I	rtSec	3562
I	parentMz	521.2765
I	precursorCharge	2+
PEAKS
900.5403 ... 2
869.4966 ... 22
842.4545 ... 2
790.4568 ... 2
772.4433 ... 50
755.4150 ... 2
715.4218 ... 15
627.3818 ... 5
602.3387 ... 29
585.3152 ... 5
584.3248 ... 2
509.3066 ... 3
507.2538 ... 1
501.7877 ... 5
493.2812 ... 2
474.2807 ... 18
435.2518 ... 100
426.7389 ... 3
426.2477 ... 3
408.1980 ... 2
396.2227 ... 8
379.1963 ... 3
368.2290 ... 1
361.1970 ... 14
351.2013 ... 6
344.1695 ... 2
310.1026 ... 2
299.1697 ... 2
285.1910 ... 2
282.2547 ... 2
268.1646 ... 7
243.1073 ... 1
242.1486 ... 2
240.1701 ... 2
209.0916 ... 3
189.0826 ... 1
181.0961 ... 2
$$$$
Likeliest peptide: [Carbamyl]-EPGLQIWR
Assignment confidence: secure
Source protein: Gelsolin (GSN, P06396); Position in protein: 65-72
Assigned peaks: 242.1486 = int LQ | 268.1646 = int PGL | 299.1697 = int GLQ | 344.1695 = y2-NH3 | 361.1970 = y2 | 396.2227 = int PGLQ | 426.7389 = y7-NH3 2+ | 435.2518 = y7 2+ | 474.2807 = y3 | 509.3066 = int PGLQI | 584.3248 = y4-H2O | 585.3152 = y4-NH3 | 602.3387 = y4 | 715.4218 = y5 | 755.4150 = y6-NH3 | 772.4433 = y6 | 869.4966 = y7

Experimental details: Sample origin: Homo sapiens. Recorded for this sample: strain: BT-474; material: cultured breast cancer cells; extract: full proteome, hydrophilic strong anion exchange fractionation; fraction: 8. Protease: trypsin. How were the ions fragmented? By HCD.